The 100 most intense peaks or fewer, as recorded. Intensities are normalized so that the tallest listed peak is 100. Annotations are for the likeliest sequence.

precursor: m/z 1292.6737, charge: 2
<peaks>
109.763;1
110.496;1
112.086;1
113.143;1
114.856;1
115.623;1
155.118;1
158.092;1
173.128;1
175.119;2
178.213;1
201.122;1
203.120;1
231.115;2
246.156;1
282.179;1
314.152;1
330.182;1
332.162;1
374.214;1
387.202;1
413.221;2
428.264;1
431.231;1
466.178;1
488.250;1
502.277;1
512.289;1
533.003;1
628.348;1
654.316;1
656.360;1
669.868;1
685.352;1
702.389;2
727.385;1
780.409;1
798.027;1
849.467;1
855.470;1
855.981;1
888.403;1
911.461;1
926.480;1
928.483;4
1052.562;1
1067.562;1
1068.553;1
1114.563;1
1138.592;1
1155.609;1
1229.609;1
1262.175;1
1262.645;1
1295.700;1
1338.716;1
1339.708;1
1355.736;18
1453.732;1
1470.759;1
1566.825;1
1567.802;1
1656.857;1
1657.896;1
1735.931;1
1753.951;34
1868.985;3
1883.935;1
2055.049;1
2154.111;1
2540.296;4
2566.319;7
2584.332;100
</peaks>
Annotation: 175.119 y1, 246.156 y2, 374.214 y3, 502.277 y4, 702.389 y6, 928.483 y8, 1355.736 y12, 1470.759 y13, 1753.951 y16, 1868.985 y17, 2055.049 y19, 2154.111 y20, 231.115 b2, 330.182 b3, 431.231 b4, 888.403 b9, 1229.609 b12, 1656.857 b16, 158.092 y1-NH3, 911.461 y8-NH3, 1067.562 y9-NH3, 1138.592 y10-NH3, 1338.716 y12-NH3, 1453.732 y13-NH3, 1566.825 y14-NH3, 926.480 y17-NH3^2, 413.221 b4-H2O, 512.289 b5-H2O, 203.120 a2, 2584.332 p, 314.152 MVT-H2O internal, 332.162 MVT internal, 112.086 Imm-R-NH3
Proposed peptide: VMVTVGEDGLLDTVARPESLQQAR
Match confidence: 90%
Mods: none | Formula: C109H186N32O38S | Mass error: +0.1 ppm | Matched intensity: 89% | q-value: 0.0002 | Order not fixed by the main ion series: V1-M2, G6-E7, T13-R16, P17-E18, S19-L20

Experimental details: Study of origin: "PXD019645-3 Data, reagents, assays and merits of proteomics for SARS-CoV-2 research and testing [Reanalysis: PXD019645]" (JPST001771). Sample details: material: cells. Proteins were subjected to digestion with trypsin. MS used: Orbitrap Fusion Lumos.